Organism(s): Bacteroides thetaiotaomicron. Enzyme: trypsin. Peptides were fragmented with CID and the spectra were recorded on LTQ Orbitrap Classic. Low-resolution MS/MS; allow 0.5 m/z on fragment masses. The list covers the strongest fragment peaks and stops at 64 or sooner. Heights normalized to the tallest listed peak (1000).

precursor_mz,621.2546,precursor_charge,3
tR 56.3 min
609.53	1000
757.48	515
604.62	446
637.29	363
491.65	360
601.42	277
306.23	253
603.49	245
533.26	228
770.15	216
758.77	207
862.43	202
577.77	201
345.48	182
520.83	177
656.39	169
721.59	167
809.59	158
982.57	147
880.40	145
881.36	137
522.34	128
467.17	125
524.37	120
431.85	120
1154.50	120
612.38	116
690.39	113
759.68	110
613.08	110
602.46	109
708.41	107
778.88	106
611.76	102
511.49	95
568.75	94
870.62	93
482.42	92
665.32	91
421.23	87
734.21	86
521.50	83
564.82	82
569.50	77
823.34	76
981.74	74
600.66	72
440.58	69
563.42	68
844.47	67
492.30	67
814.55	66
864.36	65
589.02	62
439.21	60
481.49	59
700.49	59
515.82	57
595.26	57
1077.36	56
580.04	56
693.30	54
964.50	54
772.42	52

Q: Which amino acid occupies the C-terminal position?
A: Arginine, written R.

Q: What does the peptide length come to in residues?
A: 17 residues in total.

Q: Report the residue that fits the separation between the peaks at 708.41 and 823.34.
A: The peaks are 114.93 apart, matching aspartate (D) with residue mass 115.03.

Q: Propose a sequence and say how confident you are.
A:
  VGMNMSNFTGDADTDMR, 99%

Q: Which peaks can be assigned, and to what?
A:
ion	m/z
b12-H2O^2	604.62
y5	637.29
b9^2 or y9^2	491.65
y2	306.23
b5	533.26
y8-H2O	862.43
b11^2	577.77
b14^2	721.59
b9	982.57
y8	880.40
y4	522.34
y8-H2O^2	431.85
b11	1154.50
y6	708.41
b15^2 or y14-H2O^2	778.88
b10-H2O^2	511.49
b11-H2O^2	568.75
y12^2	665.32
y3	421.23
b7	734.21
y10^2	564.82
y7	823.34
y8^2	440.58
b8-NH3	864.36

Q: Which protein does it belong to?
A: Outer membrane protein beta-barrel domain-containing protein (BatF92_03890, A0A139KQF9), residues 30 to 46; the same sequence is also encoded elsewhere (other genes: 4).

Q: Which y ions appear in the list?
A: y2, y3, y4, y5, y6, y7, y8, y10 and y12.

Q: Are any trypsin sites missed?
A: No site was missed.